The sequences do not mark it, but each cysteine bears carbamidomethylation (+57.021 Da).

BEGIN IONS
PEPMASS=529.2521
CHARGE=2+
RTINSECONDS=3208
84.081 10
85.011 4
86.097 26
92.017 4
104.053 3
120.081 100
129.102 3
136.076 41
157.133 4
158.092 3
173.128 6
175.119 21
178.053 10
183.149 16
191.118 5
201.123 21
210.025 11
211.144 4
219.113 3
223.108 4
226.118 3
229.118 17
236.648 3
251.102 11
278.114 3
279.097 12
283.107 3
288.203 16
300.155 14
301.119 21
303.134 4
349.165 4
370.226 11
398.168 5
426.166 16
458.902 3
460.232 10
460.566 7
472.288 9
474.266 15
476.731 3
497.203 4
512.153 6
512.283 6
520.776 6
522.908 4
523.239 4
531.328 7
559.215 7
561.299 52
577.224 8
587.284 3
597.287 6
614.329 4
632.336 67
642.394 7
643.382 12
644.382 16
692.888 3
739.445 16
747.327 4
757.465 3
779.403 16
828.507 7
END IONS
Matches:
#1 S(+27.99)YFASGELR - 45%
#2 (+27.99)-SYFASGELR - 45%
Too few site-determining ions to place the modification firmly.
Source protein: Allophycocyanin beta chain (apcB, Q01952)
Organism: Synechocystis sp.
Observed mass: 1056.490 Da
Annotated peaks for the first candidate:
86.097: immonium L/I
120.081: immonium F
136.076: immonium Y
158.092: y1-NH3
175.119: y1
191.118: internal FA-CO
219.113: internal FA
251.102: a2
279.097: b2
288.203: y2
300.155: internal GEL
398.168: a3
426.166: b3
474.266: y4
497.203: b4
561.299: y5
614.329: y6-H2O
632.336: y6
779.403: y7

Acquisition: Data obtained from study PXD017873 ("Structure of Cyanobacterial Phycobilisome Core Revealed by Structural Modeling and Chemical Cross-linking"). Material from Synechocystis sp. PCC 6803 substr. GT-S was analysed. The study aims to model the structure of the cyanobacterial phycobilisome core and its coupling to the photosystems. Isolated phycobilisome core preparations were cross-linked with an isotope-coded cross-linker, and the cross-links were identified by mass spectrometry. The cross-link restraints were combined with homology modeling. Recorded for this sample: treatment: BS3 chemical cross-linking. Protein cleavage by trypsin. Instrument used: Q Exactive HF.